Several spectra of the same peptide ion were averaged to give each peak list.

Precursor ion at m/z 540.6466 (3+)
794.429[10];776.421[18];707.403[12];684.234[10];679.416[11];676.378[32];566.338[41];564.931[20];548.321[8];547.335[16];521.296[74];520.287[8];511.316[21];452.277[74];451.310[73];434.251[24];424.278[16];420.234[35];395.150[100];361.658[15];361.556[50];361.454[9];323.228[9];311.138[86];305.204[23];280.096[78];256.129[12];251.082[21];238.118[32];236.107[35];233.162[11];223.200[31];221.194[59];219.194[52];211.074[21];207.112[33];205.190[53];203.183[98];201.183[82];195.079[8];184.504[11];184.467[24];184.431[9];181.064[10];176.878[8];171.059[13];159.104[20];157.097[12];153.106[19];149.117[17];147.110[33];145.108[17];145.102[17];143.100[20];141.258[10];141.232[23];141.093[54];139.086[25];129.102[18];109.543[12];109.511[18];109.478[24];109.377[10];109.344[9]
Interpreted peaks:
y1	451.310
y2	566.338
y3	679.416
b1	452.277
b4	707.403
b5	794.429
y2-H2O	548.321
b2-H2O	521.296
b5-H2O	776.421
a1	424.278
a2	511.316
Rank 1: [iTRAQ8plex]-FSPASFLDK[iTRAQ8plex] (99%)
PTMs: an iTRAQ 8-plex tag on the N-terminus and an iTRAQ 8-plex tag on K9; Theoretical neutral mass: 1618.9180 Da; Matched intensity: 19%; Cleavages seen: 6 of 8; Source protein: Diaminopimelate epimerase, chloroplastic (DAPF, Q9LFG2); Location: 64-72; Residues the ladder does not order: S2-A4

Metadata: organism=Arabidopsis thaliana. MS2 fragmentation method: HCD.